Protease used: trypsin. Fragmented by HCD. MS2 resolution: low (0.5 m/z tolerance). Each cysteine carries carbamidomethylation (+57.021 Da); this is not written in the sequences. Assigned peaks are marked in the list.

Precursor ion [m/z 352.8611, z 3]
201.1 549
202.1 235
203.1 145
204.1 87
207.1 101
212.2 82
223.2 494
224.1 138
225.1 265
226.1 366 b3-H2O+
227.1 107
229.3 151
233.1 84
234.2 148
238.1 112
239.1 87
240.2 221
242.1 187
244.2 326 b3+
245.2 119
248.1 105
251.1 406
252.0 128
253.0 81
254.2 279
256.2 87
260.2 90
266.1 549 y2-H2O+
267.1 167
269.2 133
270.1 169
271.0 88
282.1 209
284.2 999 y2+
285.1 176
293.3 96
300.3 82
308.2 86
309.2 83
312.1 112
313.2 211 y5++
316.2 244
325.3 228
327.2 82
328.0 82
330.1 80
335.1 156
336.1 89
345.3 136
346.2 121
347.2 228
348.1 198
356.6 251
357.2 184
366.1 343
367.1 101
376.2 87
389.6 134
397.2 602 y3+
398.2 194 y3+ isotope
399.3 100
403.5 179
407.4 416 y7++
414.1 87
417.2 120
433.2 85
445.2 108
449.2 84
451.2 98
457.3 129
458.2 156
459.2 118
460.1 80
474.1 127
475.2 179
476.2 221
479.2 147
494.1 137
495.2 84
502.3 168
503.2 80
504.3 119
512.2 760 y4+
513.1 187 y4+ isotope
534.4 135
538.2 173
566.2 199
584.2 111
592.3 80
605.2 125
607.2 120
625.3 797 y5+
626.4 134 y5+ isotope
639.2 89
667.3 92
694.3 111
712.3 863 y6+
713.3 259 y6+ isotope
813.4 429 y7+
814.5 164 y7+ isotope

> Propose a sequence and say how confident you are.
GSVTSLDLHK (99%)

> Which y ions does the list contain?
y2, y3, y4, y5, y6 and y7.

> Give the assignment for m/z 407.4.
m/z 407.4: y7++, the last 7 residues (TSLDLHK), charge 2+.